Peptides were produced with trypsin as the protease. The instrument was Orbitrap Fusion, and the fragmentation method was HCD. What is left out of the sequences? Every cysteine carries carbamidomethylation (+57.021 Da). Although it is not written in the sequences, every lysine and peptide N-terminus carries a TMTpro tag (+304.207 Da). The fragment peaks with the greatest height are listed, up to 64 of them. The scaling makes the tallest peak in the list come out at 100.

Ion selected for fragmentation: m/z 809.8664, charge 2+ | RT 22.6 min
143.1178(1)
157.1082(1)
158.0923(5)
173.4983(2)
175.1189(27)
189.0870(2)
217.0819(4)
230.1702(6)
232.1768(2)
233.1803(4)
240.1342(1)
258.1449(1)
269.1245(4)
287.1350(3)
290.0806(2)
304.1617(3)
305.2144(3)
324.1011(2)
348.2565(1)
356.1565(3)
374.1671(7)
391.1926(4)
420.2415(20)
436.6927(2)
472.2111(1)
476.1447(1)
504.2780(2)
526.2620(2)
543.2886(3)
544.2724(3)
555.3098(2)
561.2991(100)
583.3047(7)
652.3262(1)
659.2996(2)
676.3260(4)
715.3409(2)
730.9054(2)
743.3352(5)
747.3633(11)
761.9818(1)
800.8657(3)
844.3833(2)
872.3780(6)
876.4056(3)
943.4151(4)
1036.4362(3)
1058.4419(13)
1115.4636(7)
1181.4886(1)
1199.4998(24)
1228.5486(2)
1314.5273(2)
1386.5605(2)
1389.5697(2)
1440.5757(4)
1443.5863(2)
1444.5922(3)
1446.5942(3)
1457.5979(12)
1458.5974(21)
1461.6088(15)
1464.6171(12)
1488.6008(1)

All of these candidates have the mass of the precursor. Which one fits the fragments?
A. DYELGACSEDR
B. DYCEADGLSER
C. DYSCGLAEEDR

Chosen: B (DYCEADGLSER). How many b and y ions does each candidate match? 5 for A, 18 for B and 5 for C.

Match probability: 90%
Marked peaks: y1-18 at 157.1082, y1-17 at 158.0923, y1 at 175.1189, int(SE-28) at 189.0870, int(SE) at 217.0819, int(GLS-18) at 240.1342, int(GLS) at 258.1449, y2-17 at 287.1350, int(CE) at 290.0806, y2 at 304.1617, intact tag at 305.2144, int(YC) at 324.1011, y3-17 at 374.1671, y3 at 391.1926, b1 at 420.2415, int(CEAD) at 476.1447, y4 at 504.2780, y5-18 at 543.2886, y5-17 at 544.2724, a2 at 555.3098, y5 at 561.2991, b2 at 583.3047, y6-17 at 659.2996, y6 at 676.3260, a3 at 715.3409, b3 at 743.3352, y7 at 747.3633, p-18^2 at 800.8657, a4 at 844.3833, b4 at 872.3780, y8 at 876.4056, b5 at 943.4151, y9 at 1036.4362, b6 at 1058.4419, b7 at 1115.4636, y10-18 at 1181.4886, y10 at 1199.4998, b8 at 1228.5486